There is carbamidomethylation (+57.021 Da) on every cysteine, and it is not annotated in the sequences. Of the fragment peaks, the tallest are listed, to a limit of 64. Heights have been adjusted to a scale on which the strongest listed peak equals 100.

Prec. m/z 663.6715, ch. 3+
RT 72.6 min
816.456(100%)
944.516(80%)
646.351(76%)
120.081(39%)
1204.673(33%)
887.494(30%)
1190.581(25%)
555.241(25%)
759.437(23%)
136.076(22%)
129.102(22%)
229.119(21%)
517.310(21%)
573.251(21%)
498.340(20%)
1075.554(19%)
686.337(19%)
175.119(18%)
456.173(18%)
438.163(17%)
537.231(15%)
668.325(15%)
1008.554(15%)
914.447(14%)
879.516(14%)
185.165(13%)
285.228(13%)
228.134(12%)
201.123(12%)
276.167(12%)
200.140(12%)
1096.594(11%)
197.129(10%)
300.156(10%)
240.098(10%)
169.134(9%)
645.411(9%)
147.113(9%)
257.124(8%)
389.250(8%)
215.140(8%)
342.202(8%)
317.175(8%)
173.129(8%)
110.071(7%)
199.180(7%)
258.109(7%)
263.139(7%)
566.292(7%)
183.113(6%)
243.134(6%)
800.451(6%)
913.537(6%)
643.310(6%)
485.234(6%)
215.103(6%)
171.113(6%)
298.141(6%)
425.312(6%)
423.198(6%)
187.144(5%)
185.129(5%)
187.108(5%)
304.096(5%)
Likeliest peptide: EQDTVILDMGAGIEQLTR, 0.99
Precursor error: +2.1 ppm; Explained intensity: 63%; Cleavages seen: 14 of 17; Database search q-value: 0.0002; Neutral mass: 1987.993 Da; Cleavage: one end was not made by the enzyme
Ions assigned: 171.113 [internal GI]; 173.129 [internal TV-CO]; 175.119 [y1]; 183.113 [internal TV-H2O]; 187.144 [internal LT-CO]; 197.129 [internal LT-H2O]; 201.123 [internal TV]; 215.140 [internal LT]; 229.119 [internal LD]; 240.098 [b2-H2O]; 243.134 [internal IE]; 258.109 [b2]; 276.167 [y2]; 300.156 [internal GIE]; 304.096 [internal DMG]; 342.202 [internal ILD]; 389.250 [y3]; 456.173 [b4-H2O]; 517.310 [y4]; 555.241 [b5-H2O]; 573.251 [b5]; 646.351 [y5]; 668.325 [b6-H2O]; 686.337 [b6]; 759.437 [y6]; 816.456 [y7]; 887.494 [y8]; 914.447 [b8]; 944.516 [y9]; 1075.554 [y10]; 1190.581 [y11]

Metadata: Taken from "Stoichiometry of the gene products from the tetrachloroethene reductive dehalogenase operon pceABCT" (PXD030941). The digestion used trypsin. Acquisition instrument: Orbitrap Exploris 480.